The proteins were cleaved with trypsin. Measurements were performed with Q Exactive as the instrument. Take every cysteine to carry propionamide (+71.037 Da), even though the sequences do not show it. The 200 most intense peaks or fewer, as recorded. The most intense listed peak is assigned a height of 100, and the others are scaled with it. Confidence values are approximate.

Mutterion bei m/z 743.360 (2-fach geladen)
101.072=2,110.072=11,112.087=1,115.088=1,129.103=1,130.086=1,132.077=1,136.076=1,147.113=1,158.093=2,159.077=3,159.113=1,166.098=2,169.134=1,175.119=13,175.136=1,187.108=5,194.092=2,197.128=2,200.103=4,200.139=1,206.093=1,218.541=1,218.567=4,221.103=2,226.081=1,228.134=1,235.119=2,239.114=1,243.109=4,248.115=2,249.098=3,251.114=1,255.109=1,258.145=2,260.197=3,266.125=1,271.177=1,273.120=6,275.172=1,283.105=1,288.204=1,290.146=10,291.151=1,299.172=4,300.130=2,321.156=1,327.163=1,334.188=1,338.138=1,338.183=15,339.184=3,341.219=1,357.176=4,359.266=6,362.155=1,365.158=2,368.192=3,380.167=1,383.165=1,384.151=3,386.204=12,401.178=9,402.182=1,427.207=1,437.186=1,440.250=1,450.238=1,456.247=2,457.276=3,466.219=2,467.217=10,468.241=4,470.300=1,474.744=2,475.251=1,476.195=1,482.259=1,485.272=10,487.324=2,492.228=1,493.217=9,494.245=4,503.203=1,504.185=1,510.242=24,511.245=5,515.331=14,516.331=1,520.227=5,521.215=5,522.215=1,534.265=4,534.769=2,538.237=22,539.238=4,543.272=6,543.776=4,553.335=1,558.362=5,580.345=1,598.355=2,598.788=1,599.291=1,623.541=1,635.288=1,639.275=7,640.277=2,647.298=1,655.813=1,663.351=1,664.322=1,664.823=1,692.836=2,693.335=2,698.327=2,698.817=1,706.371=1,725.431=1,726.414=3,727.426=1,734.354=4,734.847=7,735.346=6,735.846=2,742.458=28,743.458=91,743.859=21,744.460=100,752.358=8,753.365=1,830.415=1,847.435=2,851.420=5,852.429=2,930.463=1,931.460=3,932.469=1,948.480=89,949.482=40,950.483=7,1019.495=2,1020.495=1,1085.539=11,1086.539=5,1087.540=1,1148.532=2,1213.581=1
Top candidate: TGNQHPVLGDEYR
Conf.: 99%
Modified residues: none
Matched intensity: 48%
Observed mass: 1484.705 Da
Order not shown by the fragments: G9-D10
Peak assignments:
- 175.119: y1+
- 338.183: y2+
- 639.275: y5+
- 752.358: y6+
- 851.420: y7+
- 948.480: y8+
- 474.744: y8++
- 1085.539: y9+
- 543.272: y9++
- 664.322: y11++
- 692.836: y12++
- 159.077: b2+
- 273.120: b3+
- 401.178: b4+
- 538.237: b5+
- 635.288: b6+
- 734.354: b7+
- 847.435: b8+
- 1019.495: b10+
- 1148.532: b11+
- 158.093: y1-NH3+
- 321.156: y2-NH3+
- 930.463: y8-H2O+
- 931.460: y8-NH3+
- 534.265: y9-H2O++
- 598.788: y10-NH3++
- 655.813: y11-NH3++
- 255.109: b3-H2O+
- 383.165: b4-H2O+
- 384.151: b4-NH3+
- 520.227: b5-H2O+
- 521.215: b5-NH3+
- 830.415: b8-NH3+
- 647.298: b12-H2O++
- 510.242: a5+
- 734.847: precursor-NH3++
- 169.134: PV-CO internal
- 197.128: PV internal
- 235.119: HP internal
- 243.109: NQ internal
- 266.125: QH internal
- 300.130: GNQ internal
- 334.188: HPV internal
- 380.167: NQH internal
- 482.259: PVLGD internal
- 101.072: immonium Q
- 110.072: immonium H
- 112.087: immonium R-NH3
- 136.076: immonium Y
- 339.184: y2+ 13C
- 402.182: b4+ 13C
- 511.245: a5+ 13C
- 522.215: b5-NH3+ 13C
- 534.769: y9-H2O++ 13C
- 539.238: b5+ 13C
- 543.776: y9++ 13C
- 599.291: y10-NH3++ 13C
- 640.277: y5+ 13C
- 693.335: y12++ 13C
- 735.346: precursor-NH3++ 13C
- 735.846: precursor-NH3++ 13C2
- 753.365: y6+ 13C
- 852.429: y7+ 13C
- 932.469: y8-NH3+ 13C
- 949.482: y8+ 13C
- 950.483: y8+ 13C2
- 1020.495: b10+ 13C
- 1086.539: y9+ 13C
- 1087.540: y9+ 13C2